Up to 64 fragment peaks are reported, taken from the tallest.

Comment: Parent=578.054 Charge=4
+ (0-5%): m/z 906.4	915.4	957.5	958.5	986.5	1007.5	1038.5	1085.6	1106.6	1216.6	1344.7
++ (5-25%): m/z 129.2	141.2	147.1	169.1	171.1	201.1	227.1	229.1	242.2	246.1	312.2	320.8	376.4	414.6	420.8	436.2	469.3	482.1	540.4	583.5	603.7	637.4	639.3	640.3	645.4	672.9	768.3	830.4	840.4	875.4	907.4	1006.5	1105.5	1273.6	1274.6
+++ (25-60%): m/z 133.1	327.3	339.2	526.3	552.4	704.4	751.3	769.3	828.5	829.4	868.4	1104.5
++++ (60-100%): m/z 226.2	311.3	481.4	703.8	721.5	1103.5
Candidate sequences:
1) ENSRGPQVPAGLPMTEEQLKK	99%
PTMs: none | Monoisotopic mass: 2308.1845 Da | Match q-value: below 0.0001
Peak annotations: 1103.5 is y(9)+, 721.5 is y(13)++, 481.4 is y(13)+++, 552.4 is y(9)++, 1104.5 is y(9)+ M+1, 769.3 is b(7)+, 751.3 is b(7)-H2O+, 526.3 is b(5)-H2O+, 868.4 is b(8)+, 129.2 is y(1)-H2O+ or y(2)-H2O++, 768.3 is b(15)++, 840.4 is a(8)+, 603.7 is b(12)++, 875.4 is y(7)+, 672.9 is y(12)++, 147.1 is y(1)+, 637.4 is y(11)++, 469.3 is b(4)-H2O+, 1006.5 is y(8)+, 645.4 is y(5)+, 1273.6 is y(11)+, 1274.6 is y(11)+ M+1, 1007.5 is y(8)+ M+1, 1085.6 is y(9)-H2O+, 1344.7 is y(12)+, 1216.6 is y(10)+

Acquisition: The peptides result from digestion with trypsin. How were the spectra acquired? On Orbitrap Fusion, using HCD. Fragments were measured at unit resolution, so match them within 0.5 m/z.